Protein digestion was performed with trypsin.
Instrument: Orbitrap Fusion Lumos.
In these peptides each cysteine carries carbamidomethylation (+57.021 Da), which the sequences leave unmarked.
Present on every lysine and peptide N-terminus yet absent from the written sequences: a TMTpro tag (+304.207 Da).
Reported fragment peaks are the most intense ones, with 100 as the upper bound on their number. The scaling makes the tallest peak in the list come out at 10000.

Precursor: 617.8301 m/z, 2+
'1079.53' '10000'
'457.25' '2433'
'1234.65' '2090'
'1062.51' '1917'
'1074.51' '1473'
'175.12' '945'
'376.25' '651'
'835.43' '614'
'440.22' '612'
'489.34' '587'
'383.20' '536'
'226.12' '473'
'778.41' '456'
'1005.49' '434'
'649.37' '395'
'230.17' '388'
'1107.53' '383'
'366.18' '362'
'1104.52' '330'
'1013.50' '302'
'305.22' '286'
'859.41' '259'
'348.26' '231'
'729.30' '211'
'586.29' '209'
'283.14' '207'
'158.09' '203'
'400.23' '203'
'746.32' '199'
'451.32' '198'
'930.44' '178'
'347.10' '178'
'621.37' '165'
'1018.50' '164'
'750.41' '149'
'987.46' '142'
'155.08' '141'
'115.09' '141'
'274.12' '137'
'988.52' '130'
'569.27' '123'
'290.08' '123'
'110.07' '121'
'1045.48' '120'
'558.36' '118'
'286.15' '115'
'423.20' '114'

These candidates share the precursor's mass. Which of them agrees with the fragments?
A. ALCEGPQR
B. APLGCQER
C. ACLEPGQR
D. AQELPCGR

Answer: A (ALCEGPQR). Matched b and y ion counts: 11 for A, 3 for B, 7 for C and 4 for D.

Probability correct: 99%
Fragment matches:
m/z 457.25: y_4
m/z 1234.65: prec
m/z 175.12: y_1
m/z 376.25: b_1
m/z 835.43: b_5
m/z 440.22: y_4-NH3
m/z 489.34: b_2
m/z 383.20: y_3-NH3
m/z 778.41: b_4
m/z 649.37: b_3
m/z 305.22: intact tag
m/z 859.41: y_7
m/z 348.26: a_1
m/z 729.30: y_6-NH3
m/z 586.29: y_5
m/z 283.14: int. GPQ
m/z 158.09: y_1-NH3
m/z 400.23: y_3
m/z 746.32: y_6
m/z 347.10: int. CEG
m/z 621.37: a_3
m/z 750.41: a_4
m/z 569.27: y_5-NH3
m/z 286.15: y_2-NH3